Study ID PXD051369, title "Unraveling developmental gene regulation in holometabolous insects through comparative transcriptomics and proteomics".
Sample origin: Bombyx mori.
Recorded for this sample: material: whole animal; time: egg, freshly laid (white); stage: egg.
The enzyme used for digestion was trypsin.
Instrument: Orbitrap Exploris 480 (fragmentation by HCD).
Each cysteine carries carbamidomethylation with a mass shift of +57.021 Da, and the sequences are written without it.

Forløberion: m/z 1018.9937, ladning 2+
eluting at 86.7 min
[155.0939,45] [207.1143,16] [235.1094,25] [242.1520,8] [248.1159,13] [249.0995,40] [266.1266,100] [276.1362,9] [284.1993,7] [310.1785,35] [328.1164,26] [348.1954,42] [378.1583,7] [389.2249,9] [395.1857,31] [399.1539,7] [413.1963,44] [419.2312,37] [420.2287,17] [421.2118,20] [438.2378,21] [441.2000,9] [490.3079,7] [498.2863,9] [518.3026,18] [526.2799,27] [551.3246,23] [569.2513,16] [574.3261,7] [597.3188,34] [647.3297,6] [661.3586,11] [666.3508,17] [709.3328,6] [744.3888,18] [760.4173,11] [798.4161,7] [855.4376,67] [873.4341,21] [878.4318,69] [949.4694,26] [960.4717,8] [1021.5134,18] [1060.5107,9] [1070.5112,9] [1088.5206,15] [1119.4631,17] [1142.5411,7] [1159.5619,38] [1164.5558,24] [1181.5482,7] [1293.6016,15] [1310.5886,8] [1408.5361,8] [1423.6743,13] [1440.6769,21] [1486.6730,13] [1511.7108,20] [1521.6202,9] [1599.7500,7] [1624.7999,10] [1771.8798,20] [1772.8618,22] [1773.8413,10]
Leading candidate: HQFLAFESQAPDDIQYK, probability 0.99
Molecular formula: C93H133N23O29
Intensity explained: 65%
Cleavages seen: 13 of 16
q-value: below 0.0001
From protein: Uncharacterized protein (A0A8R2C9S3)
Residues: 8-24
Protein's organism: Bombyx mori
Peak labels: y2 at 310.18, y3 at 438.24, y4 at 551.32, y5 at 666.35, y7 at 878.43, y8 at 949.47, y10 at 1164.56, y11 at 1293.60, y12 at 1440.68, y13 at 1511.71, y14 at 1624.80, y15 at 1771.88, b2 at 266.13, b3 at 413.20, b4 at 526.28, b5 at 597.32, b6 at 744.39, b7 at 873.43, b8 at 960.47, b9 at 1088.52, b10 at 1159.56, b13 at 1486.67, b14 at 1599.75, y3-H2O at 420.23, y3-NH3 at 421.21, y9-NH3 at 1060.51, b2-H2O at 248.12, b2-NH3 at 249.10, b3-H2O at 395.19, b9-H2O at 1070.51, b10-NH3 at 1142.54, a4 at 498.29, int. IQ at 242.15, int. QF at 276.14, int. PDD at 328.12, int. APDD at 399.15, int. PDDI at 441.20